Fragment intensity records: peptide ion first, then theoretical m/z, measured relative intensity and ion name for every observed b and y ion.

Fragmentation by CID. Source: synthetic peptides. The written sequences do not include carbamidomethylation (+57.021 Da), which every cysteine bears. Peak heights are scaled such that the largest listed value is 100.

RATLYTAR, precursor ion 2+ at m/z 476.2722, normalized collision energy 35
175.12 95 y1+
228.15 11 b2+
246.16 16 y2+
312.18 5 y5++
329.19 11 b3+
347.20 5 y3+
353.70 16 b6++
389.22 11 b7++
398.22 53 y7++
442.28 26 b4+
510.27 21 y4+
605.34 58 b5+
623.35 21 y5+
706.39 58 b6+
724.40 53 y6+
777.43 100 b7+
795.44 89 y7+

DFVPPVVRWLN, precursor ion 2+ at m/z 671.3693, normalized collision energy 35
263.10 5 b2+
362.17 6 b3+
490.79 100 y8++
540.32 9 y9++
588.33 1 y4+
605.34 6 b10++
655.34 2 b6+
687.39 1 y5+
754.41 2 b7+
980.57 15 y8+
1209.68 2 b10+

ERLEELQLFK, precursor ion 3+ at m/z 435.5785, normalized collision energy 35
147.11 15 y1+
204.14 2 y3++
264.64 3 b4++
268.17 18 y4++
286.15 1 b2+
294.18 46 y2+
324.71 21 y5++
329.16 7 b5++
385.71 34 b6++
389.23 8 y6++
399.24 2 b3+
407.27 81 y3+
449.74 18 b7++
453.75 2 y7++
506.28 25 b8++
510.29 17 y8++
528.28 6 b4+
535.32 100 y4+
579.81 18 b9++
648.41 21 y5+
657.32 19 b5+
770.40 6 b6+
777.45 7 y6+
898.46 3 b7+

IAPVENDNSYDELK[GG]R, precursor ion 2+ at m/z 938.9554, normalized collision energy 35
417.26 2 y2+
530.34 2 y3+
659.38 6 y4+
739.36 1 b7+
748.83 3 y11++
774.41 4 y5+
846.89 100 y13++
882.41 9 y14++
1024.51 3 y7+
1138.55 6 y8+
1218.53 2 b11+
1253.58 3 y9+
1367.62 6 y10+
1496.66 4 y11+
1702.79 2 b14+

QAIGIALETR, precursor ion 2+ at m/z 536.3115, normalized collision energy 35
200.10 3 b2+
276.17 14 y2+
313.19 10 b3+
405.21 17 y3+
436.76 10 y8++
483.29 7 b5+
518.29 28 y4+
589.33 100 y5+
702.41 7 y6+
759.44 34 y7+
872.52 17 y8+

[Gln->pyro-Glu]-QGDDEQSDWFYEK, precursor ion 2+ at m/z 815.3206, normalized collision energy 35
276.16 12 y2+
284.09 2 b3+
399.11 24 b4+
439.22 69 y3+
444.20 1 y6++
487.72 3 y7++
528.16 56 b5+
551.75 5 y8++
586.29 99 y4+
616.27 6 y9++
656.22 47 b6+
673.78 12 y10++
731.29 6 y11++
743.25 51 b7+
759.80 17 y12++
772.37 72 y5+
858.27 44 b8+
887.39 45 y6+
974.43 100 y7+
1044.35 68 b9+
1102.48 40 y8+
1191.42 55 b10+
1231.53 5 y9+
1354.49 21 b11+
1483.53 25 b12+

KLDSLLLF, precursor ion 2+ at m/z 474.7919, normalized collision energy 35
166.09 36 y1+
279.17 22 y2+
357.21 1 b3+
392.25 21 y3+
444.25 1 b4+
557.33 7 b5+
592.37 1 y5+
670.41 33 b6+
783.50 100 b7+